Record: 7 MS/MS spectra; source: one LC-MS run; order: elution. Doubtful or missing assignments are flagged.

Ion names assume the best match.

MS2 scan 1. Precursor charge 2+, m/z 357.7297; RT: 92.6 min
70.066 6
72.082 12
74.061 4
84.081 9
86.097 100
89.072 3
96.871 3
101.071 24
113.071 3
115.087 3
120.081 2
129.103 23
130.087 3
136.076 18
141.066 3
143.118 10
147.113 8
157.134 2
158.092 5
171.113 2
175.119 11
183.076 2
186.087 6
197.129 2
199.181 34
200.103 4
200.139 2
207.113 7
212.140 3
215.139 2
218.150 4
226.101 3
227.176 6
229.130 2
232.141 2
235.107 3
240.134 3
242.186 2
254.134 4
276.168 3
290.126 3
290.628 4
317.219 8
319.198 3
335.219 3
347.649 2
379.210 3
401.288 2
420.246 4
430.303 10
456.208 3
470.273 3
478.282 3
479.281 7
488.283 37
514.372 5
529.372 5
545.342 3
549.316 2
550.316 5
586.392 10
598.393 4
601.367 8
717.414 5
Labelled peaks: 72.082 (imm V) | 84.081 (imm K-NH3) | 86.097 (imm L/I) | 101.071 (a1) | 129.103 (y1-H2O) | 130.087 (y1-NH3) | 147.113 (y1) | 158.092 (a2) | 186.087 (b2) | 242.186 (y2-H2O) | 317.219 (y3) | 430.303 (y4) | 529.372 (y5) | 586.392 (y6)
Assignment: [+57.0215]-AGVLGLK [75%]

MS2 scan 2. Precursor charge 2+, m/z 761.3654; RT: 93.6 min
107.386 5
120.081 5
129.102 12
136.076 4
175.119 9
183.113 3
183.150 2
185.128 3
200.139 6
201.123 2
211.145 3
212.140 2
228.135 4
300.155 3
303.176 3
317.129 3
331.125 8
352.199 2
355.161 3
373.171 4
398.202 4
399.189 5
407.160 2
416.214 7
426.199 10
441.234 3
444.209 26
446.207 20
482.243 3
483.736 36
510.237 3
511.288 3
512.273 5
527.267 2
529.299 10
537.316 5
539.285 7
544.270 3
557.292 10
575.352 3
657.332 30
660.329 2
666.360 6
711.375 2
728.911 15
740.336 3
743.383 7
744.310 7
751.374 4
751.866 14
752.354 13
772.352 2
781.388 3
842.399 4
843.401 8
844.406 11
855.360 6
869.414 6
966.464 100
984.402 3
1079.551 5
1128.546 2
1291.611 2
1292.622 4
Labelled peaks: 120.081 (imm F) | 136.076 (imm Y) | 175.119 (y1) | 352.199 (y3-NH3) | 537.316 (y5) | 666.360 (y6) | 740.336 (b6) | 751.866 (parent-H2O++) | 752.354 (parent-NH3++) | 781.388 (y7) | 855.360 (b7) | 984.402 (b8)
Assignment: RSAYFDDEPAPPR selected as M+1 [40%]

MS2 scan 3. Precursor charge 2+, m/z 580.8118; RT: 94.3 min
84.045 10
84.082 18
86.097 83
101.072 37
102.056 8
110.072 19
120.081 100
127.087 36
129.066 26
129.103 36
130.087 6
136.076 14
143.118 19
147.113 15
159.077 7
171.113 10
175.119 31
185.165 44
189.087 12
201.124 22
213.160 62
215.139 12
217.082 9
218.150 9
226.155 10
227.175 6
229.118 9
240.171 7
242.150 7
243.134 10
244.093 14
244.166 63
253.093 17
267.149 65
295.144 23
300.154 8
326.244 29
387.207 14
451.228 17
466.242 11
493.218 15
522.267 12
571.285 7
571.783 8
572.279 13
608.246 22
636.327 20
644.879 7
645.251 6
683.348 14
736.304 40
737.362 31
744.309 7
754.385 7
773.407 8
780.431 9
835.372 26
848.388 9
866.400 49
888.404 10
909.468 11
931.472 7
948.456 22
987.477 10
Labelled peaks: 84.045 (imm Q-NH3) | 86.097 (imm L/I) | 101.072 (imm Q) | 175.119 (y1) | 185.165 (a2) | 213.160 (b2) | 326.244 (b3) | 493.218 (y4) | 522.267 (y9-H2O++) | 608.246 (y5) | 736.304 (y6) | 835.372 (y7) | 948.456 (y8)
Assignment: VLLVQN[+0.9840]GTC[+57.0215]R [99%]
Mods: deamidation on N6 and carbamidomethylation on C9
Precursor error: +6.1 ppm
Explained intensity: 33%

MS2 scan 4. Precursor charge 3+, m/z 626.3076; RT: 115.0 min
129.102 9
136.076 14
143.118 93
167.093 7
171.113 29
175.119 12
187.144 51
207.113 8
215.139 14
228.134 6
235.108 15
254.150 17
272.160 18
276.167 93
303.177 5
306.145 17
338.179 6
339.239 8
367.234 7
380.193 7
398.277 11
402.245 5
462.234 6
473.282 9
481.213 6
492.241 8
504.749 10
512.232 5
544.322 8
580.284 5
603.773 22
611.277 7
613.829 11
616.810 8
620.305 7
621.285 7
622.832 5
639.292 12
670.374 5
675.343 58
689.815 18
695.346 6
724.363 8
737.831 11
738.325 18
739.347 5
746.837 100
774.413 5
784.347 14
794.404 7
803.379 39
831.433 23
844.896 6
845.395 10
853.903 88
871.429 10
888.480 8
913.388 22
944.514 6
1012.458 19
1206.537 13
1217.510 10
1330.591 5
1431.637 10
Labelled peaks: 136.076 (imm Y) | 143.118 (a2) | 171.113 (b2) | 175.119 (y1) | 187.144 (internal IT-CO) | 215.139 (internal IT) | 228.134 (internal IN) | 254.150 (b3-H2O) | 272.160 (b3) | 276.167 (y2) | 367.234 (b4-H2O) | 481.213 (internal NTAH[+57.0215]) | 492.241 (y4) | 603.773 (y9++) | 620.305 (parent-H2O+++) | 621.285 (y5) | 639.292 (y10++) | 689.815 (y11++) | 737.831 (y12-H2O++) | 738.325 (y12-NH3++) | 746.837 (y12++) | 784.347 (y6) | 803.379 (y13++) | 844.896 (y14-H2O++) | 845.395 (y14-NH3++) | 853.903 (y14++) | 913.388 (y7) | 1012.458 (y8) | 1206.537 (y9)
Assignment: GITINTAH[+57.0215]VEYETDTR [90%]
Mods: carbamidomethylation on H8
Precursor error: +2.5 ppm
Explained intensity: 70%

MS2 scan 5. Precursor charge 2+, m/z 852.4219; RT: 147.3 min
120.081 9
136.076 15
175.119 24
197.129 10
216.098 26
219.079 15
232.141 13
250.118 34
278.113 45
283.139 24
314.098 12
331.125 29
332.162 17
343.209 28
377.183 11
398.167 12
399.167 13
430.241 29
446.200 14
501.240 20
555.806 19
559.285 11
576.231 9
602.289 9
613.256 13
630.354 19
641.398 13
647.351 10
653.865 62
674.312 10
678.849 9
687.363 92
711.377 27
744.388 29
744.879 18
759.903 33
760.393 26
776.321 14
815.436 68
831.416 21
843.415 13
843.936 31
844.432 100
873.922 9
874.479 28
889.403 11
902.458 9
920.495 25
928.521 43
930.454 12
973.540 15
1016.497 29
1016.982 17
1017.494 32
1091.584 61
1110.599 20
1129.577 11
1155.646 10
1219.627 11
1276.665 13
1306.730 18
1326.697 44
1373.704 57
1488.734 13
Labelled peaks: 136.076 (imm Y) | 175.119 (y1) | 216.098 (b2) | 283.139 (internal PGQ) | 314.098 (b3-NH3) | 331.125 (b3) | 343.209 (y3) | 398.167 (internal QDPG) | 430.241 (y4) | 446.200 (internal PGQY) | 559.285 (internal PGQYI) | 613.256 (b6) | 630.354 (y6) | 678.849 (y13-NH3++) | 687.363 (y13++) | 744.879 (y14++) | 776.321 (b7) | 815.436 (y8) | 843.415 (parent-H2O++) | 889.403 (b8) | 928.521 (y9) | 1091.584 (y10) | 1276.665 (y12) | 1373.704 (y13) | 1488.734 (y14)
Assignment: SQDPGQYIANSLSPAR [99%]
Mods: none
Precursor error: +1.0 ppm
Explained intensity: 43%

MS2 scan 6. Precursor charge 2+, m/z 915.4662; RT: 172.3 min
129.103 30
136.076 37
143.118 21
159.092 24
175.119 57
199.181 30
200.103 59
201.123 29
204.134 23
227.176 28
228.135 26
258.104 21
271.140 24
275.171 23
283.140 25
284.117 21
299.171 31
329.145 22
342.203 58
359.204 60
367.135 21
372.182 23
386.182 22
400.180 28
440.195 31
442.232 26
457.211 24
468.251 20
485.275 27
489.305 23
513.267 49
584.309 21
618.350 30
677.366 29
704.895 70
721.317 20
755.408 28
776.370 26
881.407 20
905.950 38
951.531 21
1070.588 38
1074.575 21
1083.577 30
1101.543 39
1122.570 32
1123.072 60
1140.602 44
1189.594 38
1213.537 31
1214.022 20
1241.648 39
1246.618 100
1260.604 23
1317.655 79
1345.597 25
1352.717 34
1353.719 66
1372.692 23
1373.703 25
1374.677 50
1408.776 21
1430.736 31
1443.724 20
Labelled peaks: no ion series assigned
Assignment: not identified

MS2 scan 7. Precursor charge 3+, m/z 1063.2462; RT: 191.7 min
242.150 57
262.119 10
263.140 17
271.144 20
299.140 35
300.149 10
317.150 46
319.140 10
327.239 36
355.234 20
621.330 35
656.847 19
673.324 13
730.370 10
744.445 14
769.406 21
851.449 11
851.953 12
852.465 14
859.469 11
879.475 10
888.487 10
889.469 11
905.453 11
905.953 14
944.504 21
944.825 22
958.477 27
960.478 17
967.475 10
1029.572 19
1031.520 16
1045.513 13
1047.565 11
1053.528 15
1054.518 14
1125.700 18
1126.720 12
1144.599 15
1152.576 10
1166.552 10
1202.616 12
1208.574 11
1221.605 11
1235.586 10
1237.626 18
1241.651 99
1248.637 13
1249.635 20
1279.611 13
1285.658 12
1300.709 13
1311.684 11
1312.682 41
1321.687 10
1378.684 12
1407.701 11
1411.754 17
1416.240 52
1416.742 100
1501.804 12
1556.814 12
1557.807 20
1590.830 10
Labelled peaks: 242.150 (b3) | 327.239 (a4) | 355.234 (b4) | 621.330 (y11++) | 656.847 (y12++) | 744.445 (y6) | 852.465 (b18++) | 859.469 (y7) | 1029.572 (y9) | 1144.599 (y10) | 1237.626 (y25++) | 1241.651 (y11) | 1312.682 (y12) | 1321.687 (b14) | 1411.754 (y13) | 1416.240 (y28++) | 1416.742 (y28++ isotope)
Assignment: AIGLPLFAAEGHGSPAITAVAPDGIDAEQLRK selected as M+2 [90%]
Mods: none
Explained intensity: 46%

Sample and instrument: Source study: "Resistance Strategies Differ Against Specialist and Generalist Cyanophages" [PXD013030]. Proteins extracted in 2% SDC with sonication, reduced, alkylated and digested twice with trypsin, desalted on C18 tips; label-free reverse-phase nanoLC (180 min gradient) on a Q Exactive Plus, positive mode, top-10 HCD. Sample details: organism: Synechococcus; treatment: cyanophage infection. The proteins underwent trypsin digestion. Fragmentation used: HCD.